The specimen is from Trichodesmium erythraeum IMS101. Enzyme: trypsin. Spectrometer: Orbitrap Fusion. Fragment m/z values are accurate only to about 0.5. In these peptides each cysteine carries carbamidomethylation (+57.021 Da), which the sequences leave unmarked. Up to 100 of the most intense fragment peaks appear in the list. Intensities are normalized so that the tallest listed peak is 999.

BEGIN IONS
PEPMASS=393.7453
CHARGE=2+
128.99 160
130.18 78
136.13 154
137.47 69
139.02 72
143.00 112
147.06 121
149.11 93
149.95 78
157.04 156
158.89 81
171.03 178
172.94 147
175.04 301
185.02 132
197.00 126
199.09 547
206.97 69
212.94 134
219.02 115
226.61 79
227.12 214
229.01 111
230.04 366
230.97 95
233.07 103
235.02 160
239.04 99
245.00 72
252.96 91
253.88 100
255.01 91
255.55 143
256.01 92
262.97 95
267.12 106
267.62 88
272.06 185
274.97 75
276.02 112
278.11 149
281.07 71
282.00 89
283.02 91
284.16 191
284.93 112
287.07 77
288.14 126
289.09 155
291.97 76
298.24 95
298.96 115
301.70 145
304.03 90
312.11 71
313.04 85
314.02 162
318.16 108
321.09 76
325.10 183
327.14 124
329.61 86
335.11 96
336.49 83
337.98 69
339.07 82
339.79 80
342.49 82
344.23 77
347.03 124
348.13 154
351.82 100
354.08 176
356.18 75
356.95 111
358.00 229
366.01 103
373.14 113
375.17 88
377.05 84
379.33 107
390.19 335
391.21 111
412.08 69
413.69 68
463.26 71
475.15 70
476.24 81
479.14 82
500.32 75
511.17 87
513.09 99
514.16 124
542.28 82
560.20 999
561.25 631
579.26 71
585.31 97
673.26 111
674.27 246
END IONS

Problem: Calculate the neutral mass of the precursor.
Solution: The value is 785.476 Da, the product of (m/z − 1.00728) and 2.

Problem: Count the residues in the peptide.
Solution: 7 residues long.

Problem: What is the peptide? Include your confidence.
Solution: LLGITNR
How sure: very strong

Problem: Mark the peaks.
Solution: 157.04 is y1-H2O, 175.04 is y1, 199.09 is a2, 227.12 is b2, 284.16 is b3, 289.09 is y2, 373.14 is y3-NH3, 390.19 is y3, 391.21 is y3 M+1, 560.20 is y5, 673.26 is y6

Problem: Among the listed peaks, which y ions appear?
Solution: y1, y2, y3, y5 and y6.